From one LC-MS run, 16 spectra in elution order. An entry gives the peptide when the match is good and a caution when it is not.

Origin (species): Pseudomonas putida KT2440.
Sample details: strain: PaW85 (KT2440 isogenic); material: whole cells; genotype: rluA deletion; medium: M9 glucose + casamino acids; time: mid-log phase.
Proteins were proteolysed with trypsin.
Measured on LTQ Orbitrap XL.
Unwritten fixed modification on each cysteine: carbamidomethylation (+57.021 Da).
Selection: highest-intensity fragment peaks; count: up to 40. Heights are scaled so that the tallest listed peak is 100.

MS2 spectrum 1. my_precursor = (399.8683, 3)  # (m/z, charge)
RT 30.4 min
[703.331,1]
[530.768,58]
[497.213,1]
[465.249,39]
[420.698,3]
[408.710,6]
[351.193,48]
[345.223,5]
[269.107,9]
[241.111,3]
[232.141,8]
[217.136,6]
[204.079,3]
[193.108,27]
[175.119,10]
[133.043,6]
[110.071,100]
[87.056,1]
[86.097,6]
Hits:
1. HMLDNAQGRR, probability 0.99
Elemental formula: C47H80N20O15S
Share of listed intensity explained: 83%
Protein: Protein CobW (cobW, Q88H57)
Species: Pseudomonas putida
Measured neutral mass: 1196.583 Da
Residues the ladder does not order: N5-R9
Peak annotations: immonium L/I = 86.097; immonium N = 87.056; immonium H = 110.071; y1 = 175.119; a2 = 241.111; b2 = 269.107; y6++ = 351.193; y7++ = 408.710; y8++ = 465.249; b4 = 497.213; y9++ = 530.768

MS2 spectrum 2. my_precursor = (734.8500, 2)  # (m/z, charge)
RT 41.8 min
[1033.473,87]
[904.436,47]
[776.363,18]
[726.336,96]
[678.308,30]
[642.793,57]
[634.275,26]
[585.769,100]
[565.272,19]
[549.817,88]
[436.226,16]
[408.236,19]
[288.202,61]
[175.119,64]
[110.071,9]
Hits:
1. LANHEQQCAELR, probability 0.99
Elemental formula: C59H97N21O21S
Share of listed intensity explained: 88%
Protein: Nuclease SbcCD subunit C (sbcC, Q88LB1)
Species: Pseudomonas putida
Measured neutral mass: 1467.685 Da
Residues the ladder does not order: Q7-E10
Peak annotations: immonium H = 110.071; y1 = 175.119; y2 = 288.202; a4 = 408.236; b4 = 436.226; b5 = 565.272; y9++ = 585.769; y10-NH3++ = 634.275; y10++ = 642.793; y11++ = 678.308; parent-NH3++ = 726.336; y6 = 776.363; y7 = 904.436; y8 = 1033.473

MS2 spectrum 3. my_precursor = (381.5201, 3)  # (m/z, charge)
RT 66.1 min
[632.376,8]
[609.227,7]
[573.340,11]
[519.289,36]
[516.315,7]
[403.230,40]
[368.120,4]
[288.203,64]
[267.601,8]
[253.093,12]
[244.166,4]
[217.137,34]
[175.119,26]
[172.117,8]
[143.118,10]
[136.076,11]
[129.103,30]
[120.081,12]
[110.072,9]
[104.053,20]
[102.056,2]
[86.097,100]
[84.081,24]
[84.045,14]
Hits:
1. DHDTTGLDIR, probability 0.99
Elemental formula: C46H75N15O19
Share of listed intensity explained: 56%
Protein: Isocitrate dehydrogenase [NADP] (idh, Q88FS1)
Species: Pseudomonas putida
Measured neutral mass: 1141.538 Da
Residues the ladder does not order: D1-H2
Peak annotations: immonium L/I = 86.097; immonium H = 110.072; y1 = 175.119; b2 = 253.093; y2 = 288.203; b3 = 368.120; y3 = 403.230; y4 = 516.315; y5 = 573.340; b6-H2O = 609.227

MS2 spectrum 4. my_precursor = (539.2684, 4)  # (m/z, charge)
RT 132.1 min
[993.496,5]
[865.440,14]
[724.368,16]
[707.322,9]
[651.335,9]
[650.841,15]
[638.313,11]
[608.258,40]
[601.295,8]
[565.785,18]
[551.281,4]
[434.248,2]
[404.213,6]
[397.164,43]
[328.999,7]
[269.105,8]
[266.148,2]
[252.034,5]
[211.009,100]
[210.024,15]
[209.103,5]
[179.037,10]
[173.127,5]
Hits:
1. HMGAPNVFVAHQGGISFGAEK, probability 0.99
Elemental formula: C96H144N28O27S
Share of listed intensity explained: 52%
Protein: Glycosyl transferase, group 2 family protein (PP_1793, Q88LY3)
Species: Pseudomonas putida
Measured neutral mass: 2153.044 Da
Residues the ladder does not order: H1-M2, G3-A4, P5-N6, F8-V9, G13-I15, G18-K21
Peak annotations: int(AH) = 209.103; b2 = 269.105; b4 = 397.164; y4 = 404.213; y5 = 551.281; y11++ = 565.785; y12++ = 601.295; b6 = 608.258; y6 = 638.313; b7 = 707.322; y14++ = 724.368; y9 = 865.440; y10 = 993.496

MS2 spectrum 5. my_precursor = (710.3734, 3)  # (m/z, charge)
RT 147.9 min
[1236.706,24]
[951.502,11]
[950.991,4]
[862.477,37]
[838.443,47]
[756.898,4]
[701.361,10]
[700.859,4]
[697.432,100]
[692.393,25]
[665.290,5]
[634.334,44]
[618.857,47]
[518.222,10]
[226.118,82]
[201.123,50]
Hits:
1. DLPQYEFPEANKPIVAAAR, probability 0.90
Elemental formula: C97H149N25O29
Share of listed intensity explained: 88%
Protein: 8-oxo-dGTP diphosphatase (PP_1348, Q88N67)
Species: Pseudomonas putida
Measured neutral mass: 2128.098 Da
Residues the ladder does not order: D1-L2, P3-Q4, P8-K12, P13-R19
Peak annotations: a2 = 201.123; int(PQ) = 226.118; int(PQYE) = 518.222; y12++ = 618.857; y17+++ = 634.334; int(PQYEF) = 665.290; y13++ = 692.393; y7 = 697.432; y14++ = 756.898; y15++ = 838.443; y17++ = 950.991; y12 = 1236.706

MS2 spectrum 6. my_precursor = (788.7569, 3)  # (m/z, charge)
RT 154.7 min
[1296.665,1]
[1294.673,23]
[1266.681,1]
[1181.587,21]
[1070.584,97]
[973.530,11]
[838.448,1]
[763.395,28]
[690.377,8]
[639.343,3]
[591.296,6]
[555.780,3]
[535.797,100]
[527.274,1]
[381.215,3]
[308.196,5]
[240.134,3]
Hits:
1. AKEAPAAAGATGGAGIPPIPAVDFSK, probability 0.90
Elemental formula: C106H170N28O33
Share of listed intensity explained: 96%
Protein: Acetyltransferase component of pyruvate dehydrogenase complex (aceF, Q88QZ6)
Species: Pseudomonas putida
Measured neutral mass: 2363.249 Da
Residues the ladder does not order: A1-A7, A8-A10, T11-G13, A14-G15, P18-I19, P20-D23, F24-K26
Peak annotations: b5-H2O++ = 240.134; int(IPP) = 308.196; y3 = 381.215; b13++ = 527.274; y10++ = 535.797; b15++ = 591.296; b7 = 639.343; y7 = 763.395; b10 = 838.448; y9 = 973.530; y10 = 1070.584; b15 = 1181.587; a16 = 1266.681; b16 = 1294.673

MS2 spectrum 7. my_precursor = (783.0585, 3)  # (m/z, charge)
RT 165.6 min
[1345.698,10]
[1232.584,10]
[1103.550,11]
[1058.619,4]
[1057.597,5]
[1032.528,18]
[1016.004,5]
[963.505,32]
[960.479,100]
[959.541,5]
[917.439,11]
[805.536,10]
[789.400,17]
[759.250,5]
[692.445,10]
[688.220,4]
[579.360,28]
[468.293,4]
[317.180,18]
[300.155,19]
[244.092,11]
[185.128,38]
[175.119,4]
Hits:
1. LADQPNSYLLESVQGGEKWGR, probability 0.90
Elemental formula: C103H159N29O34
Share of listed intensity explained: 60%
Measured neutral mass: 2346.154 Da
Residues the ladder does not order: L1-A2, P5-L9, S12-Q14, G15-G20
Peak annotations: y1 = 175.119; b2 = 185.128; int(DQ) = 244.092; b3 = 300.155; y7 = 789.400; y17++ = 960.479; y18-NH3++ = 1016.004; y10 = 1103.550; y11 = 1232.584; y12 = 1345.698

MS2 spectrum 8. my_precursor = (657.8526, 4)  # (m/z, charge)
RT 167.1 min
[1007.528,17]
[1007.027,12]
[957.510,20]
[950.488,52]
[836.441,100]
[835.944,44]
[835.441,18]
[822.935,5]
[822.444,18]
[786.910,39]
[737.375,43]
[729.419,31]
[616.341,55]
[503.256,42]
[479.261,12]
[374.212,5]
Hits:
1. SAITAAYRRPEQEVVPMLLEQAR, probability 0.90
Elemental formula: C114H190N34O35S
Share of listed intensity explained: 83%
Protein: Bifunctional protein PutA (putA, Q88D80)
Species: Pseudomonas putida
Measured neutral mass: 2627.381 Da
Residues the ladder does not order: S1-E13, P16-M17, Q21-R23
Peak annotations: y3 = 374.212; y8++ = 479.261; y4 = 503.256; y5 = 616.341; y6 = 729.419; b13++ = 737.375; b14++ = 786.910; b15++ = 836.441; b17++ = 950.488; y8 = 957.510; b18++ = 1007.027; b18++ isotope = 1007.528

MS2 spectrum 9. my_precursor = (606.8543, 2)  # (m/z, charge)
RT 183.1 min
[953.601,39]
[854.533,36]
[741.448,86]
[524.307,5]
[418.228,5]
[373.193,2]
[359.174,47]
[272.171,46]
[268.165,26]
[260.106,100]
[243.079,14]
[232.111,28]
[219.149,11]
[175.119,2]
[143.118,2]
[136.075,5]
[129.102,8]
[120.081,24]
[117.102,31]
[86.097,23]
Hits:
1. VCVLPLLAEAK, probability 0.90
Elemental formula: C55H97N13O15S
Share of listed intensity explained: 70%
Protein: Transposase (PP_1865, Q877V8)
Species: Pseudomonas putida
Measured neutral mass: 1211.694 Da
Residues the ladder does not order: V1-C2, P5-L7, A8-K11
Peak annotations: immonium L/I = 86.097; y1-H2O = 129.102; a2 = 232.111; b2 = 260.106; b3 = 359.174; y4 = 418.228; int(PLLAE) = 524.307; y7 = 741.448; y8 = 854.533; y9 = 953.601

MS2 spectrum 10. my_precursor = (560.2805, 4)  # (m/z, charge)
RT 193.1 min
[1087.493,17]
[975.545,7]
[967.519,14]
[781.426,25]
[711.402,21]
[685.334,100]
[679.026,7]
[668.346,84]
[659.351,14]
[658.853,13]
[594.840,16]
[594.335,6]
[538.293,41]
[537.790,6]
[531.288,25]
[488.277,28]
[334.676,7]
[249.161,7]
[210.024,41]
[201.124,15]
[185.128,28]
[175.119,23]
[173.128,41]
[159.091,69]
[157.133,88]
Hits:
1. ALADRLAEACAEWLHEQVR, probability 0.90
Elemental formula: C96H152N30O30S
Share of listed intensity explained: 62%
Protein: Methionine synthase (metH, Q88KB5)
Species: Pseudomonas putida
Measured neutral mass: 2237.093 Da
Residues the ladder does not order: A1-L2, A3-E12, E16-V18
Peak annotations: a2 = 157.133; immonium W = 159.091; y1 = 175.119; b2 = 185.128; y5++ = 334.676; y4 = 531.288; y5 = 668.346; y17+++ = 685.334; y6 = 781.426; y7 = 967.519

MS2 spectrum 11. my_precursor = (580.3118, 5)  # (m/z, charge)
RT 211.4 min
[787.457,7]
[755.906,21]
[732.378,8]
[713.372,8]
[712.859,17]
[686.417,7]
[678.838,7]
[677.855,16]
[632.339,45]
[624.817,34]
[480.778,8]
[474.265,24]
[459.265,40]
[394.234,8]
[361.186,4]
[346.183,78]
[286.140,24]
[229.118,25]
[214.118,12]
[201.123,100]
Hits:
1. NVFLQLNADKIAGKPENIVENMINGR, probability 0.60
Measured neutral mass: 2896.523 Da
Peak annotations: b2 = 214.118; y3 = 346.183; b3 = 361.186; y4 = 459.265; b4 = 474.265

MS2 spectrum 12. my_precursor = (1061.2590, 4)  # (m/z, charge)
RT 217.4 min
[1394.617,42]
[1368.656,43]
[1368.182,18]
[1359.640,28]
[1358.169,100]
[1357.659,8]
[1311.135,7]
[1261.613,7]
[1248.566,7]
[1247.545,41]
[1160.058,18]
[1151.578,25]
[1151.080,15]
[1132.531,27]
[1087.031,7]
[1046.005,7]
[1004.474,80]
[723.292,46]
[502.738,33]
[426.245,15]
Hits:
1. VHKDTEPALAMLKQEGFNYQGYVDIFDAGPAIECDTAK, probability 0.60
Measured neutral mass: 4241.007 Da
Peak annotations: y9++ = 502.738; y6 = 723.292; y9 = 1004.474; b19++ = 1087.031; y11 = 1132.531; b20++ = 1151.080; b20++ isotope = 1151.578; y12 = 1247.545; b24-NH3++ = 1359.640; b24++ = 1368.182; y13 = 1394.617

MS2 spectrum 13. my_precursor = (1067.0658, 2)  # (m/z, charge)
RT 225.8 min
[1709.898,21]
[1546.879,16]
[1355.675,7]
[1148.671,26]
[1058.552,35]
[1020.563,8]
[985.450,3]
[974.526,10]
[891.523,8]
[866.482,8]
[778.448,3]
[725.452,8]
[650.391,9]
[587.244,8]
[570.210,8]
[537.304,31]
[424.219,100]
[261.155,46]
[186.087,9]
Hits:
1. NATDNAGDLIKELQLIYNK, probability 0.99
Elemental formula: C93H153N25O32
Share of listed intensity explained: 98%
Protein: ATP synthase gamma chain (atpG, Q88BX3)
Species: Pseudomonas putida
Measured neutral mass: 2132.117 Da
Residues the ladder does not order: N1-A2, T3-D4, N5-A6, G7-I10, N18-K19
Peak annotations: b2 = 186.087; y2 = 261.155; y3 = 424.219; y4 = 537.304; b6-NH3 = 570.210; b6 = 587.244; y5 = 650.391; y6 = 778.448; y15++ = 866.482; y7 = 891.523; y17++ = 974.526; b10 = 985.450; y8 = 1020.563; parent-NH3++ = 1058.552; y9 = 1148.671; b13 = 1355.675; y13 = 1546.879; b16 = 1709.898

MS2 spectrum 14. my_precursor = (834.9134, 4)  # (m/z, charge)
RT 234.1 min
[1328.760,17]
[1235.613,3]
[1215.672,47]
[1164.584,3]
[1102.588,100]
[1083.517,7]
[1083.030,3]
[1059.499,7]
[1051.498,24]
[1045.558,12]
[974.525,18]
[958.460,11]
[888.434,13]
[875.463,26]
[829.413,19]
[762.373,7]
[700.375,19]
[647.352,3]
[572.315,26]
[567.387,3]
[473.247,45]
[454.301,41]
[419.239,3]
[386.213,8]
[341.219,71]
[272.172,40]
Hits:
1. FVGHAAAYAYLAMQDAIKDAGLTEEQVSNPR, probability 0.90
Elemental formula: C147H226N40O47S
Share of listed intensity explained: 38%
Protein: 3-oxoacyl-[acyl-carrier-protein] synthase 1 (fabB, Q88FC3)
Species: Pseudomonas putida
Measured neutral mass: 3335.624 Da
Residues the ladder does not order: F1-A9, M13-G21, P30-R31
Peak annotations: y2 = 272.172; y3 = 386.213; y4 = 473.247; y5 = 572.315; y6 = 700.375; y7 = 829.413; b9 = 888.434; y8 = 958.460; b10 = 1051.498; y9 = 1059.499; b21++ = 1083.030; b11 = 1164.584; b12 = 1235.613
Apparently also in the isolation window: IVQIIGAVIDVEFPR (2+, m/z 834.99): b3 = 341.219; y3 = 419.239; b4 = 454.301; b5 = 567.387; y5 = 647.352; y6 = 762.373; y7 = 875.463; y8 = 974.525; y10 = 1102.588; y11 = 1215.672; y12 = 1328.760

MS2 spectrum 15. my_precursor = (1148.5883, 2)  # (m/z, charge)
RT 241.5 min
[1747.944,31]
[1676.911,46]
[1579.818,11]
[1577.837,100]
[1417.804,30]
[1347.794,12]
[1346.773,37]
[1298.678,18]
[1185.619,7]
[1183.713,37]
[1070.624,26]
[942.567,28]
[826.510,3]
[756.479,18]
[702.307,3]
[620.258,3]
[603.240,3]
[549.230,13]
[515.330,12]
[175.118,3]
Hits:
1. YAENAAVCAYLQSVQLNLLR, probability 0.99
Elemental formula: C101H162N28O31S
Share of listed intensity explained: 88%
Protein: endopeptidase La (PP_0680, Q88Q18)
Species: Pseudomonas putida
Measured neutral mass: 2295.162 Da
Residues the ladder does not order: Y1-A5, S13-V14, Q15-L16, N17-L19
Peak annotations: y1 = 175.118; y4 = 515.330; b5 = 549.230; b6-NH3 = 603.240; b6 = 620.258; b7-NH3 = 702.307; y6 = 756.479; y8 = 942.567; y9 = 1070.624; y10 = 1183.713; y11 = 1346.773; y12 = 1417.804; y13 = 1577.837; y14 = 1676.911; y15 = 1747.944

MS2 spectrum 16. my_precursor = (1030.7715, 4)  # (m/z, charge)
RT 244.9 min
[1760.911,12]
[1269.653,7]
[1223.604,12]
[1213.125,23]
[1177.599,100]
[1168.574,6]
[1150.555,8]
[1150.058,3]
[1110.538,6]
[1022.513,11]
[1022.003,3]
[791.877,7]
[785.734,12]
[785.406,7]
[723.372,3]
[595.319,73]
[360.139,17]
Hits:
1. GSNPAAQHSFIITEELAPTISLEDFSIDWVKQPPEPR, probability 0.60
Measured neutral mass: 4119.057 Da
Peak annotations: int(TEE) = 360.139; y5 = 595.319; y6 = 723.372; y20+++ = 785.406; y20+++ isotope = 785.734; b15++ = 791.877; y17++ = 1022.003; b11 = 1110.538; y20++ = 1177.599; y21++ = 1213.125; b12 = 1223.604; y22++ = 1269.653